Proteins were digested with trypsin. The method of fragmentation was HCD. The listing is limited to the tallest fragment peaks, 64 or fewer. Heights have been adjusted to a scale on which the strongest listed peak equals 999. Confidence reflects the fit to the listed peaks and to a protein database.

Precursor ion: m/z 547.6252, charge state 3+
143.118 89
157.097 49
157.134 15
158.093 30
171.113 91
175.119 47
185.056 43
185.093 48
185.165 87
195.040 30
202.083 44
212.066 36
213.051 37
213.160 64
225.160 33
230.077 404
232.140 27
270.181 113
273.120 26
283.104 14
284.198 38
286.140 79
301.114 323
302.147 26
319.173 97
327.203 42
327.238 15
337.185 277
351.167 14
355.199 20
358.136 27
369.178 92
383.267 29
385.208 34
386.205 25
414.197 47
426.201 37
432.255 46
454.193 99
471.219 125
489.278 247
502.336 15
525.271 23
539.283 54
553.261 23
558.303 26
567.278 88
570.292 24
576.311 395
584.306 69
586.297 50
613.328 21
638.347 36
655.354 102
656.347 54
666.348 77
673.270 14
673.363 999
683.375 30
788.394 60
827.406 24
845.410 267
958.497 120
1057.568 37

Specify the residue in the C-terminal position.
The residue is arginine (R).

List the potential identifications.
DNAIGIVLGDPSGISGR, very high, 99%

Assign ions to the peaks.
143.118 internal IG-CO; 157.097 internal PS-CO; 158.093 y1-NH3; 171.113 internal IG; 175.119 y1; 185.093 internal PS; 185.165 internal IV-CO; 202.083 a2; 212.066 b2-H2O; 213.051 b2-NH3; 213.160 internal IV; 230.077 b2; 232.140 y2; 270.181 internal GIV; 273.120 a3; 283.104 b3-H2O; 284.198 internal IGI; 286.140 internal LGD; 301.114 b3; 302.147 y3-NH3; 319.173 y3; 337.185 y7^2+; 355.199 internal PSGI; 383.267 internal IGIV; 385.208 internal VLGD; 386.205 a4; 414.197 b4; 432.255 y4; 454.193 b5-NH3; 471.219 b5; 489.278 y5; 558.303 y6-H2O; 567.278 b6-NH3; 576.311 y6; 584.306 b6; 655.354 y7-H2O; 666.348 b7-NH3; 673.363 y7; 683.375 b7; 788.394 y8; 827.406 y9-H2O; 845.410 y9; 958.497 y10; 1057.568 y11

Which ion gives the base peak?
The signal at m/z 673.363 is annotated y7: the last 7 residues (PSGISGR), charge 1+.

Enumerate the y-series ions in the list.
y1, y2, y3, y4, y5, y6, y7, y8, y9, y10 and y11.

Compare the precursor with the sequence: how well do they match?
With a calculated m/z of 547.6249, the error comes to +0.5 ppm.